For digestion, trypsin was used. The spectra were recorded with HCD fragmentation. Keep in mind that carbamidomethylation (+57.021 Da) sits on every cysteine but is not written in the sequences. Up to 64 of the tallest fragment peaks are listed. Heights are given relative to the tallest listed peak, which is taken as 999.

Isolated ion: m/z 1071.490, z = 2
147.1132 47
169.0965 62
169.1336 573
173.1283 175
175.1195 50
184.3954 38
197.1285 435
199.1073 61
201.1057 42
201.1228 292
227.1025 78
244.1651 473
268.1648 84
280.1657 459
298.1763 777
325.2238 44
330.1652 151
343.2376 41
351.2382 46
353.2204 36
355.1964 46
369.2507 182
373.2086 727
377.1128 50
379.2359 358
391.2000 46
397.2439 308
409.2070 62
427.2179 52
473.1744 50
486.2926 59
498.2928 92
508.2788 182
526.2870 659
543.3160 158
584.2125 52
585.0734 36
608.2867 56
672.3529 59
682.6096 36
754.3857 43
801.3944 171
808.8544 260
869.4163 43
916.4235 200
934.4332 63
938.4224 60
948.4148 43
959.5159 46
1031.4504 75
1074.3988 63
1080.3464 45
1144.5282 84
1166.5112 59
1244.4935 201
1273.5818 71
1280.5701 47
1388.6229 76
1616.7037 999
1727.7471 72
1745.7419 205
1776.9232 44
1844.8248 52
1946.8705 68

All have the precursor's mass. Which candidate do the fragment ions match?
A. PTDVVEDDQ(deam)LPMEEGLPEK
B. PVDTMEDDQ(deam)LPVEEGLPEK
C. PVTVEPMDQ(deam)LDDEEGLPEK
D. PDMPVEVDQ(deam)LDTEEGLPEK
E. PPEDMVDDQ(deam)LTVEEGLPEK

(C)

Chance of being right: 0.99
Ion assignments:
- y1, 147.1132
- y3, 373.2086
- y4, 486.2926
- y5, 543.3160
- y6, 672.3529
- y7, 801.3944
- y8, 916.4235
- y9, 1031.4504
- y10, 1144.5282
- y11, 1273.5818
- y12, 1388.6229
- y14, 1616.7037
- y14^2, 808.8544
- y15, 1745.7419
- y16, 1844.8248
- b2, 197.1285
- b3, 298.1763
- b4, 397.2439
- b5, 526.2870
- b7, 754.3857
- b8, 869.4163
- y3-H2O, 355.1964
- y15-H2O, 1727.7471
- b3-H2O, 280.1657
- b4-H2O, 379.2359
- b5-H2O, 508.2788
- a2, 169.1336
- a4, 369.2507
- a5, 498.2928
- int VT-CO, 173.1283
- int EP-CO, 199.1073
- int VT, 201.1228
- int EP, 227.1025
- int GLP, 268.1648
- int TVE, 330.1652
- int TVEP, 427.2179